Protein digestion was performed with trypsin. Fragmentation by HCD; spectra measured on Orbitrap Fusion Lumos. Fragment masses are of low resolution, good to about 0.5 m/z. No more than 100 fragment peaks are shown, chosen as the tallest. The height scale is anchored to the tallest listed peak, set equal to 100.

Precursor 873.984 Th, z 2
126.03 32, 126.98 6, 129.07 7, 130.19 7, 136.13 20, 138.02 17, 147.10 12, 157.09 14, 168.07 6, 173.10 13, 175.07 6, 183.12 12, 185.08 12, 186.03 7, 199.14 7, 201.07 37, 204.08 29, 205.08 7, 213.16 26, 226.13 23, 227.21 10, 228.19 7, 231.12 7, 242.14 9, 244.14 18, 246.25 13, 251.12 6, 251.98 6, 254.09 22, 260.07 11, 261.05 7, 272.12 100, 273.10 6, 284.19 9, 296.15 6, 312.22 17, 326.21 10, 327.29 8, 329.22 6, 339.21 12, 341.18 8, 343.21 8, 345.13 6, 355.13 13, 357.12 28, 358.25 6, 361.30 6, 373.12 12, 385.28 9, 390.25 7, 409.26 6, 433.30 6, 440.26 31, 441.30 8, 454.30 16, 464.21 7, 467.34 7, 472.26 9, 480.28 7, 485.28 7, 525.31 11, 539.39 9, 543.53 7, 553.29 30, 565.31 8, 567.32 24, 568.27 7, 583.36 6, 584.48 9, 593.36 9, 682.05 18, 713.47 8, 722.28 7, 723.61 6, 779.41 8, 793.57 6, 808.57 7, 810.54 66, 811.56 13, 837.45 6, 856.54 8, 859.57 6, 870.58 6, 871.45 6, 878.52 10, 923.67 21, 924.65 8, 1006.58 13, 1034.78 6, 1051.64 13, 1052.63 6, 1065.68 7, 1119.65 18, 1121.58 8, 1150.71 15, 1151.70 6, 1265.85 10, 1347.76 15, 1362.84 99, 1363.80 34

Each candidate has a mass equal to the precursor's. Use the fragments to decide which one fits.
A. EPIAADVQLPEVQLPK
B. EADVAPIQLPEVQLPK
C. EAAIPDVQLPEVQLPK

Option: C; peptide: EAAIPDVQLPEVQLPK. Matching b and y ions: 13 for A, 12 for B and 17 for C.

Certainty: 99%
Explained peaks: y1-H2O = 129.07 | y1-NH3 = 130.19 | y1 = 147.10 | a2 = 173.10 | b2-H2O = 183.12 | b2 = 201.07 | y2-H2O = 226.13 | y2 or a3 = 244.14 | b3-H2O = 254.09 | b3 = 272.12 | y3-H2O = 339.21 | y3 or a4 = 357.12 | b4 = 385.28 | a5 = 454.30 | b5-H2O = 464.21 | y4-H2O = 467.34 | y4 = 485.28 | y5-NH3 = 567.32 | y5-NH3 M+1 = 568.27 | y5 = 584.48 | y12^2 = 682.05 | y6 = 713.47 | y7 = 810.54 | y7 M+1 = 811.56 | y8 = 923.67 | y8 M+1 = 924.65 | a10 = 1006.58 | y9 = 1051.64 | y9 M+1 = 1052.63 | y10 = 1150.71 | y10 M+1 = 1151.70 | y11 = 1265.85 | y12 = 1362.84 | y12 M+1 = 1363.80